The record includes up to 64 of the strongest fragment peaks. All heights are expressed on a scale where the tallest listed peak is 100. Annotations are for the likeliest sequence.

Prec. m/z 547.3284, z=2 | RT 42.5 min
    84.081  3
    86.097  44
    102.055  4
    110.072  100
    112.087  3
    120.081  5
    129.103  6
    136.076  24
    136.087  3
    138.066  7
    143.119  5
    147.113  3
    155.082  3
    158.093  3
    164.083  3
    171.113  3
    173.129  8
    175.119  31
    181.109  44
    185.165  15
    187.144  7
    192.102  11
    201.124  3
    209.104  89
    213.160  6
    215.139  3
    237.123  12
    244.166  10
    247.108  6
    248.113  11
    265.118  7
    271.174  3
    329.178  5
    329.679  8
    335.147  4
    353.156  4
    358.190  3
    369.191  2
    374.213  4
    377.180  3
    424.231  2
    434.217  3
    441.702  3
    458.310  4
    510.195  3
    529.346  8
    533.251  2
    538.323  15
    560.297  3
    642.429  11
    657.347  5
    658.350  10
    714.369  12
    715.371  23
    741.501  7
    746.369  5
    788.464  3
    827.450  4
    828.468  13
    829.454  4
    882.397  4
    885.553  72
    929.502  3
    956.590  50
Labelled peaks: imm. L/I at 86.097 | imm. H at 110.072 | imm. R-NH3 at 112.087 | int(GL-CO) at 143.119 | y1-NH3 at 158.093 | int(GL) at 171.113 | y1 at 175.119 | a2 at 181.109 | int(VL-CO) at 185.165 | b2 at 209.104 | int(VL) at 213.160 | b3-H2O at 248.113 | y2-NH3 at 271.174 | b4-H2O at 335.147 | b4 at 353.156 | b5-H2O at 434.217 | y4 at 458.310 | y5 at 529.346 | precursor-H2O^2 at 538.323 | y6 at 642.429 | y7 at 741.501 | y9 at 885.553 | y10 at 956.590
Peptide candidates:
1) HAGSVLAGLLR (confidence 99%)
Formula: C48H84N16O13 | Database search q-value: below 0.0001 | Neutral mass: 1092.642 Da
Likely also present: YTIGPWAQR (2+, m/z 546.29): b2 at 265.118 | y3 at 374.213 | y4 at 560.297 | y5 at 657.347 | y6 at 714.369 | y7 at 827.450

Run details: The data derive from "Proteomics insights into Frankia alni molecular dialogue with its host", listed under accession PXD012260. The sample was sourced from Frankia alni ACN14a. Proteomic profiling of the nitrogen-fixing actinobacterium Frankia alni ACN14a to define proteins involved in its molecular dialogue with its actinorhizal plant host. Sample details: strain: ACN14a. The protein sample was treated with trypsin for digestion. The measurements were made on Q Exactive.